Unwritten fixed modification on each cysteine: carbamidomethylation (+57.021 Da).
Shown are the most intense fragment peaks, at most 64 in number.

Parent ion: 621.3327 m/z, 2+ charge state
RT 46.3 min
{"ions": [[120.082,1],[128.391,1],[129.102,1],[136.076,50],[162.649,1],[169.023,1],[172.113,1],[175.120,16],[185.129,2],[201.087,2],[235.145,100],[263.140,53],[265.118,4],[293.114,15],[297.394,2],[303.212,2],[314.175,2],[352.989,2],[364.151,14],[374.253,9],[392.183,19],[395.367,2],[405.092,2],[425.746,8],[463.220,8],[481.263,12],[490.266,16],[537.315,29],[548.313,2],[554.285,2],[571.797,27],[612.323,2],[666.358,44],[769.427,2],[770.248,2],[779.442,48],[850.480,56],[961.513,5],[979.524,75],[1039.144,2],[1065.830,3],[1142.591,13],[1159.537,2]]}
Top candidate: VYEALEYAKR
Match probability: 0.99
Theoretical neutral mass: 1240.6452 Da | Explained intensity: 95% | Bond coverage: 9 of 9 | Source protein: Regulator of microtubule dynamics protein 1 (RMDN1, Q96DB5) | Protein positions: 143-152 | Taxon: Homo sapiens | Measured neutral mass: 1240.651 Da
Fragment ions: 136.076 -> imm(Y); 175.120 -> y(1)+; 185.129 -> int. AL; 201.087 -> int. EA; 235.145 -> a(2)+; 263.140 -> b(2)+; 265.118 -> int. YE-CO; 293.114 -> int. YE; 303.212 -> y(2)+; 314.175 -> int. EAL; 364.151 -> int. YEA; 374.253 -> y(3)+; 392.183 -> b(3)+; 425.746 -> y(7)++; 463.220 -> b(4)+; 481.263 -> y(8)-H2O++; 490.266 -> y(8)++; 537.315 -> y(4)+; 571.797 -> y(9)++; 612.323 -> p-H2O++; 666.358 -> y(5)+; 779.442 -> y(6)+; 850.480 -> y(7)+; 961.513 -> y(8)-H2O+; 979.524 -> y(8)+; 1142.591 -> y(9)+

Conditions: Sample organism: Homo sapiens. Fragmentation by HCD.